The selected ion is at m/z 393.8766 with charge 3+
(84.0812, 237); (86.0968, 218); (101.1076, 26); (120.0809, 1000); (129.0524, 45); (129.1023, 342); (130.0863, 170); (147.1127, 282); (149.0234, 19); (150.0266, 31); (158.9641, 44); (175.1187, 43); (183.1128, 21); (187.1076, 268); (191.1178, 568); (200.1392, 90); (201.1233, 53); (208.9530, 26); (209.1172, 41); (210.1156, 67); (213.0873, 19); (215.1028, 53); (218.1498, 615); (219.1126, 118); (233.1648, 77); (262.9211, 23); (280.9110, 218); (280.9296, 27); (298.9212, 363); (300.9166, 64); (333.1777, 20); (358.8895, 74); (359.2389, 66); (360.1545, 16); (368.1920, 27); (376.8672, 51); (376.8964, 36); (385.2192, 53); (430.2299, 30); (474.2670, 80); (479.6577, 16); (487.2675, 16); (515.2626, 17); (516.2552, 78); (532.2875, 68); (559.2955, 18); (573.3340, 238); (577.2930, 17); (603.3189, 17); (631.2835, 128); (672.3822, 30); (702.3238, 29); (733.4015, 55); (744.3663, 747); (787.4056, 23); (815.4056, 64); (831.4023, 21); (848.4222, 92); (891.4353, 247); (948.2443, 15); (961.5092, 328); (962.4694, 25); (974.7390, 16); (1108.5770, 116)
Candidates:
* AFLDRFPDAK [near certain, 99%]
Mods: none | Calculated mass: 1178.6084 Da | Source protein: Uncharacterized protein (NVIE_025550, A0A060HNW4) | Residues: 54-63 | Precursor neutral mass: 1178.608 Da
Interpreted peaks:
  84.0812 imm. K-NH3
  86.0968 imm. L/I
  101.1076 imm. K
  120.0809 imm. F
  129.1023 y1-H2O+
  130.0863 y1-NH3+
  147.1127 y1+
  191.1178 a2+
  200.1392 y2-H2O+
  201.1233 y2-NH3+
  213.0873 int PD
  218.1498 y2+
  219.1126 b2+
  333.1777 y3+
  360.1545 int FPD
  385.2192 int LDR
  430.2299 y4+
  516.2552 int DRFP
  532.2875 int FLDR
  559.2955 y5-H2O+
  577.2930 y5+
  603.3189 b5+
  733.4015 y6+
  831.4023 y7-NH3+
  848.4222 y7+
  961.5092 y8+
  962.4694 b8+
  1108.5770 y9+

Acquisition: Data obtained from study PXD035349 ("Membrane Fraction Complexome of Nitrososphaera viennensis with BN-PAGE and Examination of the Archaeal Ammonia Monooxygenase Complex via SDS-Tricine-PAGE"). organism=Nitrososphaera viennensis EN76. Recorded for this sample: strain: EN76; material: membrane fraction; medium: freshwater medium with ammonium chloride and pyruvate; setting: continuous bioreactor culture; extract: n-dodecyl-beta-D-maltoside solubilised membrane proteins, gel bands. The peptides come from proteins digested with trypsin. Spectrometer: Q Exactive HF. The peak lists were processed by MaxQuant, which moves fragments of known charge to their 1+ m/z.